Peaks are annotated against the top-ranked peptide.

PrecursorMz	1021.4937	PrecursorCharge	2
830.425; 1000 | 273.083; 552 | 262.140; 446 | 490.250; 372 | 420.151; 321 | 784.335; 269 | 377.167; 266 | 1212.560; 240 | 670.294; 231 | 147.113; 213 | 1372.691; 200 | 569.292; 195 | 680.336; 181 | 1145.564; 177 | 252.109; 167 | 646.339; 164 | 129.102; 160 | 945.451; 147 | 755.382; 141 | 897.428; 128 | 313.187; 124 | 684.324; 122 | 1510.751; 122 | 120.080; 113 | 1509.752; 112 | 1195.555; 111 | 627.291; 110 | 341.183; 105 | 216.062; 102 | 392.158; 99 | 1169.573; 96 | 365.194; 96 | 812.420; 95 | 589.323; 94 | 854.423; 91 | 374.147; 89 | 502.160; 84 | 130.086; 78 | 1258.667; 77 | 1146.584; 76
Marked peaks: y1 (147.113); y2 (262.140); y3 (377.167); y4 (490.250); y5 (589.323); y6 (646.339); y8 (830.425); y9 (945.451); y11 (1145.564); y13 (1372.691); y14 (1509.752); y14++ (755.382); b2 (216.062); b3 (273.083); b4 (420.151); b6 (670.294); b7 (784.335); b8 (897.428); b11 (1212.560); y1-H2O (129.102); y1-NH3 (130.086); y8-H2O (812.420); a4 (392.158); HN internal (252.109); PSGV internal (341.183); IHN internal (365.194); PSGVLD internal (569.292); Imm-F (120.080); y14 isotope (1510.751)
Best candidate: (+43.01)-GDGFIHNLSLDPSGVLDDK
ID confidence: 0.99
Other possibilities: n/a
Modified residues: carbamylation on the N-terminus | Formula: C88H136N24O32 | Calculated mass: 2040.9752 Da | Mass error: -1.2 ppm | Bonds covered: 15 of 18 | Source protein: Probable helicase senataxin (SETX, Q7Z333) | Measured neutral mass: 2040.973 Da

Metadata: The sample comes from Homo sapiens. Experimental condition: clinical group: histologically normal; time: adult; material: monocytes; extract: basic reversed-phase peptide fractionation; method: basic reversed-phase fractionation, LTQ Orbitrap Elite; fraction: 15. Proteins were subjected to digestion with trypsin. The fragments were produced by HCD.